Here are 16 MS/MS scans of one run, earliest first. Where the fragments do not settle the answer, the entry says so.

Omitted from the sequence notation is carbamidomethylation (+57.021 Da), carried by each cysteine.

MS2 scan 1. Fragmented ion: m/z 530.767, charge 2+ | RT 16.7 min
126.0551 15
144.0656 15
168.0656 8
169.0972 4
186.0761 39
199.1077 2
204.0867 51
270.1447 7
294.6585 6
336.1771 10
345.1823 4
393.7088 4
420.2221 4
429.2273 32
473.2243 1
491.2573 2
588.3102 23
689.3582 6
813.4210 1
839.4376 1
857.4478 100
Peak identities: -
Top hit: unknown

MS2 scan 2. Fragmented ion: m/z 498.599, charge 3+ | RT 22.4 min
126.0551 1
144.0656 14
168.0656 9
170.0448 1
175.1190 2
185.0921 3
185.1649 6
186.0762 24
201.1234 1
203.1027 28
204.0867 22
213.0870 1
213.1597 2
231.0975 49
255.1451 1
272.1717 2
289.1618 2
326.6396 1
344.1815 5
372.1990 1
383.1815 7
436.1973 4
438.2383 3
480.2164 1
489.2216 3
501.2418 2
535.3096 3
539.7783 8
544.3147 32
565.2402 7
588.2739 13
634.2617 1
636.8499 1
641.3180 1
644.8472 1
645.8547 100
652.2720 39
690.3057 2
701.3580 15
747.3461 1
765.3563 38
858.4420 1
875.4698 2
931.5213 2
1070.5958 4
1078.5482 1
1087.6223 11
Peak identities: -
Top hit: not identified

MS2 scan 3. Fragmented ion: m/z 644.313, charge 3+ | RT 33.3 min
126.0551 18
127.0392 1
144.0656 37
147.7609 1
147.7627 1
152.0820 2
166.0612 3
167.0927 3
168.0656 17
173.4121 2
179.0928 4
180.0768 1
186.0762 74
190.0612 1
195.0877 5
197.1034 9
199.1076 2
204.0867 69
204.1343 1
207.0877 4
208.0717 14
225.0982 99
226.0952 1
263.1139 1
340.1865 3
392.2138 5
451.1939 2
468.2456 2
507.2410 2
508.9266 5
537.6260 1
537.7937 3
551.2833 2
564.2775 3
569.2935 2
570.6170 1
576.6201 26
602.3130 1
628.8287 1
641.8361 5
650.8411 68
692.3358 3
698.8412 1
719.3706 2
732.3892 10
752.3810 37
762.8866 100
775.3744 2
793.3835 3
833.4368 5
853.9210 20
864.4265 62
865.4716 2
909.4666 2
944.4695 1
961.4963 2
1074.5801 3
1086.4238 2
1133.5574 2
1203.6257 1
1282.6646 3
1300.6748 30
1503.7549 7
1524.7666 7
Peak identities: -
Top hit: unassigned

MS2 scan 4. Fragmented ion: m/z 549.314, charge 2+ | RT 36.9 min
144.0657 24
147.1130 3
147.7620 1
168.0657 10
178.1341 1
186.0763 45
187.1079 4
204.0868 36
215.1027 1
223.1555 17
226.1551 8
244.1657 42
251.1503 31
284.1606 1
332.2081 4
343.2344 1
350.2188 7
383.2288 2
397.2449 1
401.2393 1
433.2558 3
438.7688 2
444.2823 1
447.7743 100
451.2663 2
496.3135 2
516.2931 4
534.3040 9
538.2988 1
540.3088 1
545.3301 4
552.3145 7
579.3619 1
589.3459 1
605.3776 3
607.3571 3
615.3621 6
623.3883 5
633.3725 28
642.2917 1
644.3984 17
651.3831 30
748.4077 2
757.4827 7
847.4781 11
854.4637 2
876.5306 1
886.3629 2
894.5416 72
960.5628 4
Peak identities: 147.1130 -> y1, 223.1555 -> a2, 226.1551 -> y2-H2O, 244.1657 -> y2, 251.1503 -> b2, 332.2081 -> b3-H2O, 343.2344 -> y3, 350.2188 -> b3, 433.2558 -> b4-H2O, 451.2663 -> b4, 540.3088 -> p-H2O++, 748.4077 -> y5, 847.4781 -> y6, 854.4637 -> b6, 960.5628 -> y7
Top hit: HLVTT[HexNAc]VPK, toss-up, 40%; HLVT[HexNAc]TVPK, long shot, 10%

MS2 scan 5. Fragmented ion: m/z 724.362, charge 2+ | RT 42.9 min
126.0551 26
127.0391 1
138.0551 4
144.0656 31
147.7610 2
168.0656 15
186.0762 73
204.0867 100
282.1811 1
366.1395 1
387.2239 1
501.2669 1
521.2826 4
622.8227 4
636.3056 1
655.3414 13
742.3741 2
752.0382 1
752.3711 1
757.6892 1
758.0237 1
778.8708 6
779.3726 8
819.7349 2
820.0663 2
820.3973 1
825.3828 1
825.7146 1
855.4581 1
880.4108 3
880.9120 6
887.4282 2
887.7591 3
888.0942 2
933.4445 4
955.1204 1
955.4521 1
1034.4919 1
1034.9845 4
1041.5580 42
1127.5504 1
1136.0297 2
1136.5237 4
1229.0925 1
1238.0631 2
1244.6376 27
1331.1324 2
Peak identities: -
Top hit: no reliable match

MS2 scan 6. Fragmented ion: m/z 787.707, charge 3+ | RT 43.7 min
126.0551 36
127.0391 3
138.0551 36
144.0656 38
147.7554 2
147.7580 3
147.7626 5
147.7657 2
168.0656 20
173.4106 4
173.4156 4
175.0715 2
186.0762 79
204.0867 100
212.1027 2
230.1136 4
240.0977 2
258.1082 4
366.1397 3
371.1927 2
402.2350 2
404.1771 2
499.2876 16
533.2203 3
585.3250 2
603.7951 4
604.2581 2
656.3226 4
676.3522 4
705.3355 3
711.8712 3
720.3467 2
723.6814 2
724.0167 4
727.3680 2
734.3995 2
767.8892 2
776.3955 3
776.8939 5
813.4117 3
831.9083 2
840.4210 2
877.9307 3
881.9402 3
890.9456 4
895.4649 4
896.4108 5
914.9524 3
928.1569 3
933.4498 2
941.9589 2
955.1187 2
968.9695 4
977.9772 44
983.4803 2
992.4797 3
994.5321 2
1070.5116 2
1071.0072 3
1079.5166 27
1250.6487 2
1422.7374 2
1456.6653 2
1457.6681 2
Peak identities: 402.2350 -> y4, 499.2876 -> y5, 676.3522 -> y14++, 711.8712 -> y15++, 776.3955 -> y16++, 776.8939 -> y16++ isotope, 831.9083 -> y17-NH3++, 840.4210 -> y17++, 881.9402 -> y18-H2O++, 890.9456 -> y18++, 895.4649 -> y9, 994.5321 -> y10, 1250.6487 -> y13, 1422.7374 -> y15
Top hit: S[HexNAc]S[HexNAc]TQEATGQAVSTAHPPTGK, long shot, 15%; SS[HexNAc]T[HexNAc]QEATGQAVSTAHPPTGK, long shot, 10%; S[HexNAc]ST[HexNAc]QEATGQAVSTAHPPTGK, long shot, 10%

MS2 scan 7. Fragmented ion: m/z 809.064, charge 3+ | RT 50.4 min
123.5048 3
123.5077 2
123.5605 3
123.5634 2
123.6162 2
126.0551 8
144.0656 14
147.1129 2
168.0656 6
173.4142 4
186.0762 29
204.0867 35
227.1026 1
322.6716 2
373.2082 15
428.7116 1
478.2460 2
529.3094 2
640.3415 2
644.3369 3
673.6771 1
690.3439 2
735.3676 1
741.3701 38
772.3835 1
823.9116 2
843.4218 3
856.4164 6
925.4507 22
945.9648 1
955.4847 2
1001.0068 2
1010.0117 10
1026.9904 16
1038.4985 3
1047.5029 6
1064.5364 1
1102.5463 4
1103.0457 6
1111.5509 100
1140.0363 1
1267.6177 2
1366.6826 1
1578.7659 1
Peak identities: 147.1129 -> y1, 322.6716 -> y5++, 373.2082 -> y3, 428.7116 -> y7++, 478.2460 -> y8++, 644.3369 -> y5, 772.3835 -> b5, 843.4218 -> b6, 856.4164 -> y7, 955.4847 -> y8, 1026.9904 -> b15++, 1140.0363 -> b17++
Top hit: RVPS[HexNAc]EAPPT[HexNAc]EVPDRDPEK, long shot, 35%

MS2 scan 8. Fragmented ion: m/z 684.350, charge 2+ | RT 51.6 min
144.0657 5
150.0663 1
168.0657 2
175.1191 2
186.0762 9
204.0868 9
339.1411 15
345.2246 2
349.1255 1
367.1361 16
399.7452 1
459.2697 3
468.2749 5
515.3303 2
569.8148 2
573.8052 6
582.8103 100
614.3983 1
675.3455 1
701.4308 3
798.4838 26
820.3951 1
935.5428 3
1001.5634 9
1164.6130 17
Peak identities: -
Top hit: none found

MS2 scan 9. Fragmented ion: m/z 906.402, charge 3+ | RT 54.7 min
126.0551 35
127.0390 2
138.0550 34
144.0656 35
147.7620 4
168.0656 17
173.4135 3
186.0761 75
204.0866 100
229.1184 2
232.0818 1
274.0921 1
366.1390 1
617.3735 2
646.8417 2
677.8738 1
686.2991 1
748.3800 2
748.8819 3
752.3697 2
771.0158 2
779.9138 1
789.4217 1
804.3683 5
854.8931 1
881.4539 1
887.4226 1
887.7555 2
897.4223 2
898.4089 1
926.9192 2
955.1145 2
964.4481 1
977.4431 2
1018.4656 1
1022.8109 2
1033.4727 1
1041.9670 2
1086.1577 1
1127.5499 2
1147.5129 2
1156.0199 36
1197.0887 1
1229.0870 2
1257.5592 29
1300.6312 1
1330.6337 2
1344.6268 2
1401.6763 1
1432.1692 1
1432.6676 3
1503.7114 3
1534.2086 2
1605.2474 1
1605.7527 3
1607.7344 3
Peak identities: -
Top hit: none found

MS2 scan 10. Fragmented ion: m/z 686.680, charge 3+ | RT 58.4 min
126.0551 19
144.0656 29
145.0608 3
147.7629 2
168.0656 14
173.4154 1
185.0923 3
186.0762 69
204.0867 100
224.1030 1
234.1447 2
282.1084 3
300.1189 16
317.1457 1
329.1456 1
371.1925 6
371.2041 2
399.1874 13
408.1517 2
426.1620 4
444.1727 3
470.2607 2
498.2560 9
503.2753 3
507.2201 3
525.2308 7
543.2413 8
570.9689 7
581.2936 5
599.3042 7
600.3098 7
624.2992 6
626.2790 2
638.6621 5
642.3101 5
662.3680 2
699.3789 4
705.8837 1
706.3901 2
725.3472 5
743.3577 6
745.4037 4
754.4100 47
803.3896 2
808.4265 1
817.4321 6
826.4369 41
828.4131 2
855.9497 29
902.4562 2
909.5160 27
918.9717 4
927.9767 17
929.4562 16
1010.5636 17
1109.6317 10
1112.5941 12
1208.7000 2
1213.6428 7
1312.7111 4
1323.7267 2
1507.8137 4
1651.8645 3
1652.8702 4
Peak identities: -
Top hit: unassigned

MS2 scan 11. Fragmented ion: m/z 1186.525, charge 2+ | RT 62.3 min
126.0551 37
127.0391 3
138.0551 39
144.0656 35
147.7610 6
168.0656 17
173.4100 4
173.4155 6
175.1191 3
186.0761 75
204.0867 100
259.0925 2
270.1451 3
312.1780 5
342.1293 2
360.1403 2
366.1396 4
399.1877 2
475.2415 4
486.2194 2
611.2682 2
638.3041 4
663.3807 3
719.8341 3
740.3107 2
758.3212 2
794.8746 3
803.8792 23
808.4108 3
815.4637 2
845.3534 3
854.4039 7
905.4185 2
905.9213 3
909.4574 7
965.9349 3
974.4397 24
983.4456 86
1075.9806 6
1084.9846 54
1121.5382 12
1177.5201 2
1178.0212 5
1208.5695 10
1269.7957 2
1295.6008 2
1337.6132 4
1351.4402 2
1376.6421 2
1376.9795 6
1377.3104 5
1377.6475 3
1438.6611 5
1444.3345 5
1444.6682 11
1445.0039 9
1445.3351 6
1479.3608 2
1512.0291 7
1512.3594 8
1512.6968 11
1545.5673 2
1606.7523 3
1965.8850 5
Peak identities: -
Top hit: no confident match

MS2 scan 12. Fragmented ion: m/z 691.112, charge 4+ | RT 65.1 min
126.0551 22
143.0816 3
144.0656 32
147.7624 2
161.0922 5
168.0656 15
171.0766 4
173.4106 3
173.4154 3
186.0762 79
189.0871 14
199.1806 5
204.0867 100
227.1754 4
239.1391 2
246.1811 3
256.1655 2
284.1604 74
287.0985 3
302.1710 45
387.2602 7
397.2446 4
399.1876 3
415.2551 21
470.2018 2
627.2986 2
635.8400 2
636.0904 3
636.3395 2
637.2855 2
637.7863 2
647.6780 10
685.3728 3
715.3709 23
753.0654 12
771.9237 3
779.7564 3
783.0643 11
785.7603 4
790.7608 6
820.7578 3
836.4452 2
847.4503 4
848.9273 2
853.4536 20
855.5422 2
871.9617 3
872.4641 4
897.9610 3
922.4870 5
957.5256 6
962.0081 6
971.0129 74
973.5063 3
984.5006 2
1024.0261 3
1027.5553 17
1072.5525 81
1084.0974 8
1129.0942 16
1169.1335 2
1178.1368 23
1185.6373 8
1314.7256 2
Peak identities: 161.0922 -> a2, 171.0766 -> b2-H2O, 189.0871 -> b2, 246.1811 -> y2, 284.1604 -> b3-H2O, 302.1710 -> b3, 387.2602 -> a4, 397.2446 -> b4-H2O, 415.2551 -> b4, 783.0643 -> y18+++, 820.7578 -> y19+++, 957.5256 -> y8, 973.5063 -> y16++
Top hit: STILPT[HexNAc]AEVEGT[HexNAc]KAPVEKEEVK, toss-up, 40%

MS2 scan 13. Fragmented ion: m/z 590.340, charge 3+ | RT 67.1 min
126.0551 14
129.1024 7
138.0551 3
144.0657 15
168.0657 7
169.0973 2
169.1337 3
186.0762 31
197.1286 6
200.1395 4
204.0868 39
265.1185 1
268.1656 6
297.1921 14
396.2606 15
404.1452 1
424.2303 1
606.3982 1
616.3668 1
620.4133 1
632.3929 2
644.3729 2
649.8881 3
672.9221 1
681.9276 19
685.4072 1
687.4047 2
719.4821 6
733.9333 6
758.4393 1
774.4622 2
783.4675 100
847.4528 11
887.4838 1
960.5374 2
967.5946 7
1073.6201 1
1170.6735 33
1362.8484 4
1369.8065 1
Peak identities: -
Top hit: no reliable match

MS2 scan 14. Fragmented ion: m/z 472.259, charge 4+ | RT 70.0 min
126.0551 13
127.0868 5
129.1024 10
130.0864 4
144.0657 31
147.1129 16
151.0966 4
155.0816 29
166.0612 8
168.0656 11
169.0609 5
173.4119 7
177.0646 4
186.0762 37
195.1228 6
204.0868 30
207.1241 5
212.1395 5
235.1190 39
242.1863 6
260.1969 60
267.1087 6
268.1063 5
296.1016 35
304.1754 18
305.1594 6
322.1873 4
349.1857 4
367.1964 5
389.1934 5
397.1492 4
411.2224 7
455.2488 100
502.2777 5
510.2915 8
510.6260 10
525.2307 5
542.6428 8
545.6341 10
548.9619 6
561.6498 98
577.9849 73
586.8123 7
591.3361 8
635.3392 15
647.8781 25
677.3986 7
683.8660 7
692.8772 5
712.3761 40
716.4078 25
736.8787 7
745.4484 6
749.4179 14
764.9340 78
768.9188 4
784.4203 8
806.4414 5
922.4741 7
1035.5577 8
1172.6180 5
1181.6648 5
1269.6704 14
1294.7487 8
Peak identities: -
Top hit: no peptide assigned

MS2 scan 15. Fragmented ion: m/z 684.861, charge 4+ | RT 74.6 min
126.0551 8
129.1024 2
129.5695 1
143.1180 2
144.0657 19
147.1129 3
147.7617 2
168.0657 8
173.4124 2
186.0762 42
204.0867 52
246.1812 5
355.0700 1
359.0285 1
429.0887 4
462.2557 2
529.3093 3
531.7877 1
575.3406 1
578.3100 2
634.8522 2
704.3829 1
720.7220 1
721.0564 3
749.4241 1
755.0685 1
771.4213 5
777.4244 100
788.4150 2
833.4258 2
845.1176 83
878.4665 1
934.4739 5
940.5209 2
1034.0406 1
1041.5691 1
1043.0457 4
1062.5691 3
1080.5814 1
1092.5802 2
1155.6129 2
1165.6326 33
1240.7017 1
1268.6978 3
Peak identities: 129.1024 -> y1-H2O, 143.1180 -> a2, 147.1129 -> y1, 246.1812 -> y2, 462.2557 -> y4, 529.3093 -> b5, 531.7877 -> y9++, 575.3406 -> y5, 704.3829 -> y6, 833.4258 -> y7, 934.4739 -> y8, 940.5209 -> b10, 1062.5691 -> y9
Top hit: GLTTRPGSGLT[HexNAc]N[HexNAc]IKTEEISEVK, long shot, 25%

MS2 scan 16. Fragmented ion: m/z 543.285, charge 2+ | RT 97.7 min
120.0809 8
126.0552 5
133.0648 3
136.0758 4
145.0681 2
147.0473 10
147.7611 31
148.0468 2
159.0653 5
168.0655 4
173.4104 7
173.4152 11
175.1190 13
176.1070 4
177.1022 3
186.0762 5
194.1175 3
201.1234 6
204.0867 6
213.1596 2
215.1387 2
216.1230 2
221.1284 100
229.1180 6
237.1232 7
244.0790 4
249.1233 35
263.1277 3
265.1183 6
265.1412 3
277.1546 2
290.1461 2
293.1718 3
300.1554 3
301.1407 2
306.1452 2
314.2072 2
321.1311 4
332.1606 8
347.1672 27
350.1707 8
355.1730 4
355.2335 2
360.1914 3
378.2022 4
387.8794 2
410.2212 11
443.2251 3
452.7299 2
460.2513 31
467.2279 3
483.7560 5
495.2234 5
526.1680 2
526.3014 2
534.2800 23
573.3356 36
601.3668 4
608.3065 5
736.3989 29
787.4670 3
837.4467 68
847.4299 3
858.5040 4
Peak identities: 120.0809 -> Imm-F, 136.0758 -> Imm-Y, 175.1190 -> y1, 221.1284 -> a2, 237.1232 -> TY-CO internal, 249.1233 -> b2, 265.1183 -> TY internal, 277.1546 -> YL internal, 290.1461 -> y2, 332.1606 -> b3-H2O, 347.1672 -> y3, 350.1707 -> b3, 360.1914 -> y6-NH3++, 378.2022 -> TYL internal, 410.2212 -> y7-H2O++, 443.2251 -> y4-NH3, 460.2513 -> y4, 483.7560 -> y8-H2O++, 495.2234 -> b4-H2O, 534.2800 -> p-H2O++, 573.3356 -> y5, 608.3065 -> b5-H2O, 736.3989 -> y6, 837.4467 -> y7
Top hit: TFTYLLGDR, near certain, 99%

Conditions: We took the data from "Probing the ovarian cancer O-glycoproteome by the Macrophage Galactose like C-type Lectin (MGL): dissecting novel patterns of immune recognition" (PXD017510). Sample source (organism): Homo sapiens. Cell lysate or neuraminidase-treated conditioned medium digested with trypsin, C18 cleanup, neuraminidase, VVA lectin weak affinity chromatography enrichment of Tn glycopeptides, StageTip desalting; nanoLC Orbitrap Fusion with top-5 HCD and ETD fragmentation. Sample conditions: strain: SKOV-3; material: total cell lysate; genotype: COSMC knockout (SimpleCell); medium: McCoy's 5a with 10% fetal calf serum; health: ovarian cancer; extract: VVA lectin weak affinity chromatography Tn-glycopeptide enrichment. The proteins had been digested by trypsin. Data were collected with HCD fragmentation on Orbitrap Fusion.